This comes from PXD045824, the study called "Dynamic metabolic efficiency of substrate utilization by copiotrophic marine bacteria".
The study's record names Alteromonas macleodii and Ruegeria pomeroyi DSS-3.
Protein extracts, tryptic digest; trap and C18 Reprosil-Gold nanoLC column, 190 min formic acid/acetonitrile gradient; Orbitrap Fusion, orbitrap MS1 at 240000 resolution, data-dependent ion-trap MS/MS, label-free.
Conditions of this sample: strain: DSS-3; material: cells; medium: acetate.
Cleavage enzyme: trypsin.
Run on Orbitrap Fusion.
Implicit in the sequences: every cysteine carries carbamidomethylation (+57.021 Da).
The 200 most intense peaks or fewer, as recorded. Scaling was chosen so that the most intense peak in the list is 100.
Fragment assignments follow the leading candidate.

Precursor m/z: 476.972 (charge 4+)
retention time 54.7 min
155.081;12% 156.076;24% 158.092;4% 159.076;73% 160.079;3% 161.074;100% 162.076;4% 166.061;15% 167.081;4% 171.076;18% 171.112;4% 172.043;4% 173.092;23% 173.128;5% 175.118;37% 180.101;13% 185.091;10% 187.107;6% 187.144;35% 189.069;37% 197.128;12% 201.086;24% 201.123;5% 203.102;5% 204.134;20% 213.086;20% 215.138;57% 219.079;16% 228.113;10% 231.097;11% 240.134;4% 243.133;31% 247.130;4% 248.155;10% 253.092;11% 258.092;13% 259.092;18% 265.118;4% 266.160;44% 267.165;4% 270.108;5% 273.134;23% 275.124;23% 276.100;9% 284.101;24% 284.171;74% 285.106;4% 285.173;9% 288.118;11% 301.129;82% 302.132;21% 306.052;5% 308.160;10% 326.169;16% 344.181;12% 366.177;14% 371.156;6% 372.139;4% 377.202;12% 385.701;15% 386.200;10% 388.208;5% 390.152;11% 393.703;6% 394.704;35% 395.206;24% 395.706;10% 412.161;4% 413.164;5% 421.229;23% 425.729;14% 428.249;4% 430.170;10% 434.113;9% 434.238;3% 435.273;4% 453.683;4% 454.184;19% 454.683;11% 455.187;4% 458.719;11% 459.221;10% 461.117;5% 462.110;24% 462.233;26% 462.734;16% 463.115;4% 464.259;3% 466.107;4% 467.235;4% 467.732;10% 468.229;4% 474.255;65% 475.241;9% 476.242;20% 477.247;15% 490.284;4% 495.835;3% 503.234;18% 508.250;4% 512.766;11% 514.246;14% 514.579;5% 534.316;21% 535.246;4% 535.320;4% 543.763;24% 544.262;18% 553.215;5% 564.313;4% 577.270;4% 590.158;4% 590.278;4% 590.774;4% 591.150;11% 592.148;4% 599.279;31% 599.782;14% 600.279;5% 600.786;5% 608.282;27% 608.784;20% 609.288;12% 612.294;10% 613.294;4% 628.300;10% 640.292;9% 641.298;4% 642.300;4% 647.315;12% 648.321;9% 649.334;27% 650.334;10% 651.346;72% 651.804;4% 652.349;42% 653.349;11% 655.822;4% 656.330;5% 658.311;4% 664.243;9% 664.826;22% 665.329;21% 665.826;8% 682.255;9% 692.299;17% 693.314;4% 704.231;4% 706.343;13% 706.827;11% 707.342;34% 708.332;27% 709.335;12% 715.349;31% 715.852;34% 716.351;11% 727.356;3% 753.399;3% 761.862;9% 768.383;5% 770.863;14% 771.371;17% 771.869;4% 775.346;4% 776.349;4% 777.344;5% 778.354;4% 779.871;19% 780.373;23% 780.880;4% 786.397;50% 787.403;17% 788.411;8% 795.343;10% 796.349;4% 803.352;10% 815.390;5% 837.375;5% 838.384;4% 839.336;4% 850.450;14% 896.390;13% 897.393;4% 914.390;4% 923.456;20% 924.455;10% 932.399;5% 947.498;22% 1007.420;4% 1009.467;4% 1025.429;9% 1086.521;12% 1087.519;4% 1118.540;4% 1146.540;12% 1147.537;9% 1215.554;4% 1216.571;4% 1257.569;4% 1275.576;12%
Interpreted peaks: y(2) 284.171, y(3) 421.229, y(4) 534.316, y(5) 649.334, y(6) 786.397, y(6)^2 393.703, y(7) 923.456, y(7)^2 462.233, y(8) 1086.521, y(8)^2 543.763, y(9) 1215.554, y(9)^2 608.282, y(10)^2 664.826, y(11)^2 715.349, y(12)^2 779.871, y(13)^2 815.390, b(2) 189.069, b(3) 276.100, y(2)-H2O 266.160, y(6)-H2O 768.383, y(8)-NH3^2 535.246, y(9)-H2O^2 599.279, y(10)-H2O^2 655.822, y(11)-H2O^2 706.343, y(12)-H2O^2 770.863, b(3)-H2O 258.092, a(2) 161.074, int(SAE-H2O) 270.108, int(SAE) 288.118, int(AET) 302.132, int(ETL-H2O) 326.169, int(ETL) 344.181, int(HDL) 366.177, int(LHH) 388.208, int(HHD) 390.152, int(EYH-H2O) 412.161, int(EYH) 430.170, int(HHDL) 503.234, int(YHHD) 553.215, a(2) M+1 162.076, y(2)-H2O M+1 267.165, y(2) M+1 285.173, y(7)^2 M+1 462.734, y(4) M+1 535.320, y(8)^2 M+1 544.262, y(9)-H2O^2 M+1 599.782, y(9)-H2O^2 M+2 600.279, y(9)-H2O^2 M+3 600.786, y(9)^2 M+1 608.784, y(9)^2 M+2 609.288, y(5) M+1 650.334, y(10)-H2O^2 M+1 656.330, y(10)^2 M+1 665.329, y(10)^2 M+2 665.826, y(11)^2 M+1 715.852, y(11)^2 M+2 716.351, y(12)-H2O^2 M+1 771.371, y(12)-H2O^2 M+2 771.869, y(12)^2 M+1 780.373, y(12)^2 M+2 780.880, y(6) M+1 787.403, y(6) M+2 788.411, y(7) M+1 924.455, y(8) M+1 1087.519
Top hit: GMSAETLEYHHDLHHK [confident]
Mods: none; Calculated mass: 1903.8635 Da; Intensity explained: 39%; Bonds covered: 13 of 15; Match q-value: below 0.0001; From protein: Superoxide dismutase (sodB, Q5LQZ2); Location: 19-34; Organism: Ruegeria pomeroyi; Observed mass: 1903.859 Da; Order taken from the database: G1-M2, H15-K16